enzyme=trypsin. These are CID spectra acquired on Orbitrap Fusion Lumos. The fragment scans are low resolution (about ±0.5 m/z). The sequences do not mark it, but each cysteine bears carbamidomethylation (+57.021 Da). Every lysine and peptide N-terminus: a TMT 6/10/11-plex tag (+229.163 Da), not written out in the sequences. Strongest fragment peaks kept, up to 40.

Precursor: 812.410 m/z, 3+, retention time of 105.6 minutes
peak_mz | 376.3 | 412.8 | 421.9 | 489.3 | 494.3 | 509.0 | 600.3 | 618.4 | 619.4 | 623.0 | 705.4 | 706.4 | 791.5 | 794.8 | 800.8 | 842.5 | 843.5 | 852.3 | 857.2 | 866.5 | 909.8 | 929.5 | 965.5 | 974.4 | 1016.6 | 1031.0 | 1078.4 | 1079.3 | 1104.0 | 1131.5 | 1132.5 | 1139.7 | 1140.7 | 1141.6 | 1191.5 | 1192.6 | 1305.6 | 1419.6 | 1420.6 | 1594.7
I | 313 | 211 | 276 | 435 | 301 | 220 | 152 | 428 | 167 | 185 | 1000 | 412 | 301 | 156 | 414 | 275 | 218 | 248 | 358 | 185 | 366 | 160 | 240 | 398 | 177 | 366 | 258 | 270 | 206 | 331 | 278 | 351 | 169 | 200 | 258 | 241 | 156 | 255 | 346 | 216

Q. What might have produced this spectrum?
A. {"PLCCSCALLDSSHSELK": "99%"}

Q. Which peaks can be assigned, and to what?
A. 376.3 is y1+ | 421.9 is y5++ | 489.3 is y2+ | 509.0 is y7++ | 600.3 is b3+ | 618.4 is y3+ | 619.4 is y3+ isotope | 623.0 is y9++ | 705.4 is y4+ | 706.4 is y4+ isotope | 794.8 is y12++ | 842.5 is y5+ | 909.8 is b14++ | 929.5 is y6+ | 974.4 is b15++ | 1016.6 is y7+ | 1031.0 is b16++ | 1078.4 is b7+ | 1131.5 is y8+ | 1132.5 is y8+ isotope | 1191.5 is b8+ | 1192.6 is b8+ isotope | 1419.6 is b10+